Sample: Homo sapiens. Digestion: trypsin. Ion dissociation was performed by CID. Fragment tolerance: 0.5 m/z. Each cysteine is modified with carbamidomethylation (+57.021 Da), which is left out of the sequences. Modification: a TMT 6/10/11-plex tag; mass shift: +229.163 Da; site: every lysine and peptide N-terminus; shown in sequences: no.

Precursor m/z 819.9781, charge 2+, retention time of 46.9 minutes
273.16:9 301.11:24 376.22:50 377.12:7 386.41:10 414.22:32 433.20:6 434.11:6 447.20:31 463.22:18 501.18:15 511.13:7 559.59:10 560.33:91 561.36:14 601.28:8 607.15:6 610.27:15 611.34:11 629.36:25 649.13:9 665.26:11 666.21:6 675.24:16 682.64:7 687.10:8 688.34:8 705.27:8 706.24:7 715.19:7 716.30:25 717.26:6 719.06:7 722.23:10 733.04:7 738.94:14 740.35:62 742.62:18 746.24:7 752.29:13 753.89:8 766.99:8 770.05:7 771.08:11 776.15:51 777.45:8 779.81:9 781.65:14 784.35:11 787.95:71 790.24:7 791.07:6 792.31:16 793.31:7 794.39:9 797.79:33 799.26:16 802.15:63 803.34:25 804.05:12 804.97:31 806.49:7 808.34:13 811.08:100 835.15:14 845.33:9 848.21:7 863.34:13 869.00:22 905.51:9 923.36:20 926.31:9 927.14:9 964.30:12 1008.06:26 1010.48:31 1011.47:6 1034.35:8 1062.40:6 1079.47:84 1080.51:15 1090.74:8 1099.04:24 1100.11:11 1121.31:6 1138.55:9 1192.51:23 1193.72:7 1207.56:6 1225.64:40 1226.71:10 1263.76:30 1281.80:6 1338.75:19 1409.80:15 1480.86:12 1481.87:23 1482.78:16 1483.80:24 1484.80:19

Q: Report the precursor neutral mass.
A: The calculation (m/z − 1.00728) × 2 returns 1637.942 Da.

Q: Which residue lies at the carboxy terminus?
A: K = lysine.

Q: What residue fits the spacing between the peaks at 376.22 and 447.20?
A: The spacing of 70.98 matches alanine (A), whose residue mass is 71.04.

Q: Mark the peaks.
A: 376.22 = y1, 447.20 = y2, 560.33 = y3, 675.24 = y4, 923.36 = y6, 1010.48 = y7, 1138.55 = y8, 1225.64 = y9, 1338.75 = y10, 301.11 = b1, 414.22 = b2, 501.18 = b3, 629.36 = b4, 716.30 = b5, 863.34 = b6, 964.30 = b7, 1079.47 = b8, 1192.51 = b9, 1263.76 = b10, 1207.56 = y9-H2O, 845.33 = b6-H2O, 1062.40 = b8-NH3, 273.16 = a1, 601.28 = a4, 688.34 = a5, 811.08 = precursor-H2O(2+), 377.12 = y1+i, 561.36 = y3+i, 717.26 = b5+i, 1011.47 = y7+i, 1080.51 = b8+i, 1226.71 = y9+i

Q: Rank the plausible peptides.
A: {"AISQSFTDIAK": 0.99}

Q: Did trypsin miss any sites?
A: No missed cleavages.

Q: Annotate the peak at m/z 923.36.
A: That peak, m/z 923.36, is y6: the last 6 residues (FTDIAK), charge 1+.